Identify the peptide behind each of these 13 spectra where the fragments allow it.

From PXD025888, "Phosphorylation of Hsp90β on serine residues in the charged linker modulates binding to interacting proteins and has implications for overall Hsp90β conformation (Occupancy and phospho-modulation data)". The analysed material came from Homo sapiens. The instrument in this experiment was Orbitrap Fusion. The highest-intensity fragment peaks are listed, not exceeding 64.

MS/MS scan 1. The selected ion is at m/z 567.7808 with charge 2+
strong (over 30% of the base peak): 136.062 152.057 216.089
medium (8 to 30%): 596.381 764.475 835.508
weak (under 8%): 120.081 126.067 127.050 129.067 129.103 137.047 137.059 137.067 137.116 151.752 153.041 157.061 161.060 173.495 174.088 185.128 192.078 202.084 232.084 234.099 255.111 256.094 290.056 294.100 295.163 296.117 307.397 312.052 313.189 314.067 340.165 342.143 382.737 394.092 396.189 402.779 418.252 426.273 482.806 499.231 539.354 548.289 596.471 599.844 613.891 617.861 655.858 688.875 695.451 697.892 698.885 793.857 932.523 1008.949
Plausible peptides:
1. NSAS[Phospho]VGIIQR[Label:13C(6)15N(4)] | 99%
Explained peaks:
mz,ion
185.128,y1
313.189,y2
426.273,y3
539.354,y4
596.381,y5
695.451,y6
202.084,b2
764.475,y7-98
382.737,y7-98^2+
835.508,y8-98
418.252,y8-98^2+
255.111,b3-18
256.094,b3-17
342.143,b4-98
174.088,a2

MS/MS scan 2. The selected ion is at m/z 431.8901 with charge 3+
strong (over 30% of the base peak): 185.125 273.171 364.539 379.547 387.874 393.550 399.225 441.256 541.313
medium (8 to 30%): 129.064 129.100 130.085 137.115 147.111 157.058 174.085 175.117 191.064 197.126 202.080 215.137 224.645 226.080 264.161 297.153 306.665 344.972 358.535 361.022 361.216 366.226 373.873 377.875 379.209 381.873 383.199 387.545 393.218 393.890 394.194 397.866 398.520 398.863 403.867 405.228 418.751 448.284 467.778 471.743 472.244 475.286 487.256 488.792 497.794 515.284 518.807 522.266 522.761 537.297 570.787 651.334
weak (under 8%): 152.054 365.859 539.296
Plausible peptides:
1. NSISR[Label:13C(6)15N(4)]T[Phospho]PPR[Label:13C(6)15N(4)]R[Label:13C(6)15N(4)] | 75%
2. NSIS[Phospho]R[Label:13C(6)15N(4)]TPPR[Label:13C(6)15N(4)]R[Label:13C(6)15N(4)] | 25%
Localization is not certain.
Explained peaks for the first candidate:
mz,ion
185.125,y1
448.284,y3
224.645,y3^2+
273.171,y4^2+
202.080,b2
441.256,y7-98^2+
497.794,y8-98^2+
541.313,y9-98^2+
297.153,b3-18
651.334,b6-98
174.085,a2
399.225,prec-98^3+
361.216,internal PPR[Label:13C(6)15N(4)]

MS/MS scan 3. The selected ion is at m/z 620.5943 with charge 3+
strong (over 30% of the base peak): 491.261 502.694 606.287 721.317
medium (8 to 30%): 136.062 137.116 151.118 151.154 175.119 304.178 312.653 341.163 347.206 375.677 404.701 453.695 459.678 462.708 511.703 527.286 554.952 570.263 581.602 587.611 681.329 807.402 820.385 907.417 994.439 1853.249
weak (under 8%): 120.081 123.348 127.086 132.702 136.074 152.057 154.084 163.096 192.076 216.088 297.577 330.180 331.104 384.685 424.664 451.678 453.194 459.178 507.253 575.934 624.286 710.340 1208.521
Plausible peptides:
1. FRHNS[Phospho]GSSSVDDGSATR | 95%
Explained peaks:
mz,ion
175.119,y1
347.206,y3
491.261,y5
606.287,y6
721.317,y7
820.385,y8
907.417,y9
994.439,y10
304.178,b2
330.180,y3-17
312.653,b5-98^2+
681.329,b6-98
341.163,b6-98^2+
384.685,b7-98^2+
424.664,b7-18^2+
511.703,b9-18^2+
120.081,imm(F)

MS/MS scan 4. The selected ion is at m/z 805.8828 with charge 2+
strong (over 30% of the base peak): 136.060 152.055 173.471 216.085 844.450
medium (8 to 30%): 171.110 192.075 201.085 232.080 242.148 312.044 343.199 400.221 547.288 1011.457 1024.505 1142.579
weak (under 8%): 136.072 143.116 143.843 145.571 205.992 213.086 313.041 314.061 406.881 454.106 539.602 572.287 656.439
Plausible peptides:
1. VAAETQS[Phospho]PSLFGSTK[Label:13C(6)15N(2)] | 98%
Explained peaks:
mz,ion
343.199,y3
400.221,y4
547.288,y5
844.450,y8
1011.457,y9
171.110,b2
242.148,b3
1142.579,y11-98
143.116,a2

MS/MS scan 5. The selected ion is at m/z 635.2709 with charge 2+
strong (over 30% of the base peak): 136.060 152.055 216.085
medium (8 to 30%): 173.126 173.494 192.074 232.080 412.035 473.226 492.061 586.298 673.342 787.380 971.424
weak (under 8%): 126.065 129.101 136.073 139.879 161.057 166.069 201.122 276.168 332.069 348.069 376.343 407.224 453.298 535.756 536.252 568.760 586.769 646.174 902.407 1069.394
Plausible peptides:
1. TVS[Phospho]DNSLSNSR[Label:13C(6)15N(4)] | 99%
Explained peaks:
mz,ion
473.226,y4
586.298,y5
673.342,y6
787.380,y7
902.407,y8
1069.394,y9
201.122,b2
971.424,y9-98
535.756,y10-98^2+
173.126,a2
536.252,y10-98^2+ iso1

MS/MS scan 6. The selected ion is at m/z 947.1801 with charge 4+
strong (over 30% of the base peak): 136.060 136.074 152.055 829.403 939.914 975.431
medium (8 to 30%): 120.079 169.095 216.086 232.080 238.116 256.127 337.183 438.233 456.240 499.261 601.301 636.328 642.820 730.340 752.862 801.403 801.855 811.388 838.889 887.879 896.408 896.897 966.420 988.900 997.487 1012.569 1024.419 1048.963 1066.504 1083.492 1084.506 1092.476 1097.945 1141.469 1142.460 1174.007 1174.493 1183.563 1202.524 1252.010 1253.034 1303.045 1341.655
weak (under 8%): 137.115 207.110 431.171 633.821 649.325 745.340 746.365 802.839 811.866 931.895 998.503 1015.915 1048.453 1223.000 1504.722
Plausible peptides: no confident match

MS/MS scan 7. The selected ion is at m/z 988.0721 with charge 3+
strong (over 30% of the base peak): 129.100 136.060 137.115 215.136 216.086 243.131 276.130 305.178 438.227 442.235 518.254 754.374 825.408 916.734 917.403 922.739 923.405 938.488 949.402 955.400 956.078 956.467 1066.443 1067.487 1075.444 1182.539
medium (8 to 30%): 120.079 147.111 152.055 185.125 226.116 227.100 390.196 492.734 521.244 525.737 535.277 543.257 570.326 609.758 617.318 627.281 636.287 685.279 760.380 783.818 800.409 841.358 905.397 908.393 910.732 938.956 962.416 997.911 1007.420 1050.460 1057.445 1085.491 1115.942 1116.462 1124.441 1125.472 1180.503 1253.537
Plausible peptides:
1. IEFQVHALEDES[Phospho]DGETS[Phospho]DTEKHGTK | 90%
2. IEFQVHALEDES[Phospho]DGET[Phospho]SDTEKHGTK | 5%
Localization is not certain.
Explained peaks for the first candidate:
mz,ion
147.111,y1
305.178,y3
442.235,y4
570.326,y5
800.409,y7
685.279,y12^2+
243.131,b2
390.196,b3
518.254,b4
617.318,b5
754.374,b6
825.408,b7
938.488,b8
1182.539,b10
129.100,y1-18
492.734,y9-98^2+
1085.491,y10-98
543.257,y10-98^2+
636.287,y12-98^2+
1124.441,y20-98^2+
841.358,b15-98^2+
215.136,a2
955.400,prec-98^3+
120.079,imm(F)

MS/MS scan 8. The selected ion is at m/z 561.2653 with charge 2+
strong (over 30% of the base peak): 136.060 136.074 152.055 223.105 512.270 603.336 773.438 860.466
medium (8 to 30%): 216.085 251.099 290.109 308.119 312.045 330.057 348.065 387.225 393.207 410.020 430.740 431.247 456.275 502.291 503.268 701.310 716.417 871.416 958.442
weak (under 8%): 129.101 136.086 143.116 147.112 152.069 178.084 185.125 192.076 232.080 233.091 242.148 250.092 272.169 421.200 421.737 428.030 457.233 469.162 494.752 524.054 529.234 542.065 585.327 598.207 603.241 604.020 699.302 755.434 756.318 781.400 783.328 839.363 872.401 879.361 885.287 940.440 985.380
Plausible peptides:
1. YSGLTASS[Phospho]KK | 50%
2. YSGLTAS[Phospho]SKK | 45%
Localization is not certain.
Explained peaks for the first candidate:
mz,ion
147.112,y1
529.234,y4
701.310,y6
871.416,y8
958.442,y9
251.099,b2
308.119,b3
421.200,b4
129.101,y1-18
431.247,y4-98
502.291,y5-98
603.336,y6-98
716.417,y7-98
773.438,y8-98
387.225,y8-98^2+
860.466,y9-98
940.440,y9-18
430.740,y9-98^2+
233.091,b2-18
290.109,b3-18
223.105,a2
393.207,a4
512.270,prec-98^2+
136.074,imm(Y)

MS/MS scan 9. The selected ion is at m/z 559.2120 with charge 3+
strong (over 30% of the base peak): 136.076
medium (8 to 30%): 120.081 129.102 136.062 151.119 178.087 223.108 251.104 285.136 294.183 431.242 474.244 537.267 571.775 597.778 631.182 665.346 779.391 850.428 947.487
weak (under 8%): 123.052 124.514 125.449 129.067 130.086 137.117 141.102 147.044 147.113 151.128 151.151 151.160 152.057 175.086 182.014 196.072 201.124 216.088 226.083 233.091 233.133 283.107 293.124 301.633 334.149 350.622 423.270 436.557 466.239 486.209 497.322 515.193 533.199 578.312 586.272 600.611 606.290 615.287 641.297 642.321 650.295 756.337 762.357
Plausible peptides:
1. YSS[Phospho]SGS[Phospho]PANSFHFK | 35%
2. YSSS[Phospho]GS[Phospho]PANSFHFK | 30%
3. YS[Phospho]SSGS[Phospho]PANSFHFK | 25%
Localization is not certain.
Explained peaks for the first candidate:
mz,ion
147.113,y1
294.183,y2
431.242,y3
578.312,y4
665.346,y5
779.391,y6
850.428,y7
947.487,y8
474.244,y8^2+
251.104,b2
129.102,y1-18
130.086,y1-17
762.357,y6-17
537.267,y10-98^2+
233.091,b2-18
631.182,b6-98
223.108,a2
285.136,internal FH
486.209,internal NSFH
120.081,imm(F)
136.076,imm(Y)

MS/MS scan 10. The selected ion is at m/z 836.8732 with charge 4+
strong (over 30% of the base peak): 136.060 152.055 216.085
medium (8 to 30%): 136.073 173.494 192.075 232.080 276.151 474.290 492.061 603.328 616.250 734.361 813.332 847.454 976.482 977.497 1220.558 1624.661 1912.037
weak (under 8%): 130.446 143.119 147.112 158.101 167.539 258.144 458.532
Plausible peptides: none found

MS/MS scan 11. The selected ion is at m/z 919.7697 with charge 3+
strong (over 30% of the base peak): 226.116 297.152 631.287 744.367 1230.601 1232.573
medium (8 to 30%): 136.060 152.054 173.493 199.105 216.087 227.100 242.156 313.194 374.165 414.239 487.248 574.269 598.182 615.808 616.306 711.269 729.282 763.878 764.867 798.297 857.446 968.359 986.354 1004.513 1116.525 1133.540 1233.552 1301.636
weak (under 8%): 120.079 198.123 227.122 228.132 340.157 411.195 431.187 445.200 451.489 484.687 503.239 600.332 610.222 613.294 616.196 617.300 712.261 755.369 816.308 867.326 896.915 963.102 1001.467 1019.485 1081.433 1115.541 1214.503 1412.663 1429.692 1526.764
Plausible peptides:
1. TPS[Phospho]YSISSTLNPQAPEFILGC[Carbamidomethyl]TASK[Label:13C(6)15N(2)] | 75%
2. TPSYS[Phospho]ISSTLNPQAPEFILGC[Carbamidomethyl]TASK[Label:13C(6)15N(2)] | 5%
3. TPSY[Phospho]SISSTLNPQAPEFILGC[Carbamidomethyl]TASK[Label:13C(6)15N(2)] | 5%
4. T[Phospho]PSYSISSTLNPQAPEFILGC[Carbamidomethyl]TASK[Label:13C(6)15N(2)] | 5%
Localization is not certain.
Explained peaks for the first candidate:
mz,ion
242.156,y2
313.194,y3
414.239,y4
574.269,y5
631.287,y6
744.367,y7
857.446,y8
1004.513,y9
1133.540,y10
1230.601,y11
615.808,y11^2+
1301.636,y12
1429.692,y13
1526.764,y14
763.878,y14^2+
199.105,b2
616.196,b5
729.282,b6
816.308,b7
613.294,y6-18
1115.541,y10-18
1116.525,y10-17
1412.663,y13-17
755.369,y14-17^2+
431.187,b4-98
598.182,b5-18
711.269,b6-18
798.297,b7-18
986.354,b9-18
1019.485,b10-98
1214.503,b11-17
198.123,internal PQ-28
226.116,internal PQ
227.100,internal PE
228.132,internal LN
297.152,internal PQA
340.157,internal NPQ
374.165,internal PEF
411.195,internal NPQA
445.200,internal APEF
487.248,internal PEFI
600.332,internal PEFIL
120.079,imm(F)
227.122,internal PQ iso1
616.306,y11^2+ iso1
712.261,b6-18 iso1

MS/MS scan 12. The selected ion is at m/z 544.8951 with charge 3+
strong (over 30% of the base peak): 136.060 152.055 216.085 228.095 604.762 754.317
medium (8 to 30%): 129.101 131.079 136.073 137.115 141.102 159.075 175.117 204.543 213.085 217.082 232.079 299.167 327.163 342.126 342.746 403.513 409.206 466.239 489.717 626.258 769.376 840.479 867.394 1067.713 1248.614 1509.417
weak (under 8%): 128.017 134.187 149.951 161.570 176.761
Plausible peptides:
1. SAS[Phospho]VPDELGAC[Carbamidomethyl]GHSR[Label:13C(6)15N(4)] | 80%
2. S[Phospho]ASVPDELGAC[Carbamidomethyl]GHSR[Label:13C(6)15N(4)] | 20%
Localization is not certain.
Explained peaks for the first candidate:
mz,ion
409.206,y3
466.239,y4
626.258,y5
754.317,y7
867.394,y8
604.762,y11^2+
159.075,b2
489.717,y9-18^2+
228.095,b3-98
327.163,b4-98
131.079,a2
342.126,internal PDE

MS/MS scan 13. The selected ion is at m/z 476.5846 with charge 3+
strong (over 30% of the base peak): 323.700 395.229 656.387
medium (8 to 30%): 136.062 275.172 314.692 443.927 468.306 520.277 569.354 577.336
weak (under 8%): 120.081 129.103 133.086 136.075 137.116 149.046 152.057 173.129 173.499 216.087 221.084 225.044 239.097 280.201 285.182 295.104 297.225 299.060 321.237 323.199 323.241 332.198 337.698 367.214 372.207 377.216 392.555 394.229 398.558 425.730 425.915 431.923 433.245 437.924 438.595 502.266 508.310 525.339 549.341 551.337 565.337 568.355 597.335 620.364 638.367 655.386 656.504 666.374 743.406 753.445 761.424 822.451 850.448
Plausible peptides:
1. R[Label:13C(6)15N(4)]IDIS[Phospho]PSTFR[Label:13C(6)15N(4)]K[Label:13C(6)15N(2)] | 98%
Explained peaks:
mz,ion
321.237,y2
468.306,y3
569.354,y4
285.182,y4^2+
656.387,y5
753.445,y6
280.201,b2
395.229,b3
508.310,b4
137.116,y1-18
551.337,y4-18
638.367,y5-18
822.451,y7-98
577.336,b5-98
337.698,b6-98^2+
761.424,b7-98
443.927,prec-98^3+
502.266,internal STFR[Label:13C(6)15N(4)]
120.081,imm(F)